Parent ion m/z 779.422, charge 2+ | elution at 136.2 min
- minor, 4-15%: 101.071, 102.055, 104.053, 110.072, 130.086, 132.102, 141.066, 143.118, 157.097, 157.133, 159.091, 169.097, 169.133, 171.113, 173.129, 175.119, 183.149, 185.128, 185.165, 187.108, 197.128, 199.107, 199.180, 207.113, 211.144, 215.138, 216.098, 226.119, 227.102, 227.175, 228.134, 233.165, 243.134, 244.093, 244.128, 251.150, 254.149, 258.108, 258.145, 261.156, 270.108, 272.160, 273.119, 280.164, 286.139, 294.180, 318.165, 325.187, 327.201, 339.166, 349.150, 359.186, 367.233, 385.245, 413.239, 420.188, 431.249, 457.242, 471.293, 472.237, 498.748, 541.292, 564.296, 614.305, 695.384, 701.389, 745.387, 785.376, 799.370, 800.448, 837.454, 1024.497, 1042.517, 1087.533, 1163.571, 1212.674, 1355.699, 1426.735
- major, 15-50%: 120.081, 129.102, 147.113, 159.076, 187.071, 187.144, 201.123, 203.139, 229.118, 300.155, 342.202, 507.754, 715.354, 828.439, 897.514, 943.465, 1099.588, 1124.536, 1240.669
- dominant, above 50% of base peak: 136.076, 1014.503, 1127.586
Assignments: 132.10 = y1 | 203.14 = y2 | 318.17 = y3 | 431.25 = y4 | 359.19 = b3 | 614.31 = b6 | 715.35 = b7 | 828.44 = b8 | 943.47 = b9 | 472.24 = b9^2+ | 1014.50 = b10 | 507.75 = b10^2+ | 1127.59 = b11 | 564.30 = b11^2+ | 1240.67 = b12 | 1355.70 = b13 | 1426.74 = b14 | 185.13 = y2-H2O | 300.16 = y3-H2O | 413.24 = y4-H2O | 498.75 = b10-H2O^2+ | 800.45 = a8 | 1099.59 = a11 | 1212.67 = a12 | 342.20 = int(IID) | 104.05 = M immonium
Best hit: AMRPSATLN[Deamidated]AIIDAI
Probability: 99%
PTMs: deamidation on N9 | Elemental formula: C67H116N18O22S | Backbone bonds with an ion: 10 of 14 | Observed mass: 1556.829 Da

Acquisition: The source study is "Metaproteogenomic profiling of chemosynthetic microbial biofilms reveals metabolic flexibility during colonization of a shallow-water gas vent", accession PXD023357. Sample details: organism: microbial mat metagenome (Epsilon- and Gammaproteobacteria); material: filamentous microbial biofilm; setting: shallow-water marine gas vent, about 3 m depth; extract: total protein, Laemmli buffer and urea, in-gel trypsin digest; method: label-free nanoLC-MS/MS, C18, Q Exactive HF, data-dependent acquisition. Digest: trypsin.